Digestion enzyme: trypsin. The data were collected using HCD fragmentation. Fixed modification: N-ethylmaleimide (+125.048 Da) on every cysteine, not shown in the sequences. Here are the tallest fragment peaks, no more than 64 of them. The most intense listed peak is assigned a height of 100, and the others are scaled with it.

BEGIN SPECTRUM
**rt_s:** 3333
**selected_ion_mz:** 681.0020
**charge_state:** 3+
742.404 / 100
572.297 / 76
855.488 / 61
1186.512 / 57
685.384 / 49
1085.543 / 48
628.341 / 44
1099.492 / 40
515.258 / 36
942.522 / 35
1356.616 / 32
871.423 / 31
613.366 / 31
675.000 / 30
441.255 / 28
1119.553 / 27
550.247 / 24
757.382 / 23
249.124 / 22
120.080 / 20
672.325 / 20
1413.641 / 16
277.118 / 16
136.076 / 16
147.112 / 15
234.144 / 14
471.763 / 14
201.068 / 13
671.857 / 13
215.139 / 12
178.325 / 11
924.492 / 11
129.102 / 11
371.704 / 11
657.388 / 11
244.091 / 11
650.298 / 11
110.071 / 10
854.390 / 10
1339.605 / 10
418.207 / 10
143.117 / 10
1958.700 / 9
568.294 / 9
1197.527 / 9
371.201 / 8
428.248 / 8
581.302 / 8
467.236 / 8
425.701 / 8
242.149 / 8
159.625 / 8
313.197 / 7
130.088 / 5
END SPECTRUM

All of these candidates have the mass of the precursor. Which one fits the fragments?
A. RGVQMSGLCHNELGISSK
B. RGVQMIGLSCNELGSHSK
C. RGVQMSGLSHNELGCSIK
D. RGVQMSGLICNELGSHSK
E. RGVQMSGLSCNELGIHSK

Candidate B.

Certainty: 99%
Marked peaks: 110.07 imm H, 129.10 y1-H2O, 130.09 y1-NH3, 147.11 y1, 234.14 y2, 244.09 internal-NE, 249.12 y5-H2O++, 313.20 b3, 371.20 y3, 371.70 b7++, 428.25 b8++, 441.26 b4, 471.76 b9++, 515.26 y5, 550.25 y9++, 572.30 b5, 628.34 y6, 650.30 y11++, 657.39 a6, 675.00 parent-H2O+++, 685.38 b6, 742.40 b7, 757.38 y7, 854.39 y8-NH3, 855.49 b8, 871.42 y8, 924.49 b9-H2O, 942.52 b9, 1099.49 y9, 1186.51 y10, 1339.61 y12-NH3, 1356.62 y12, 1413.64 b12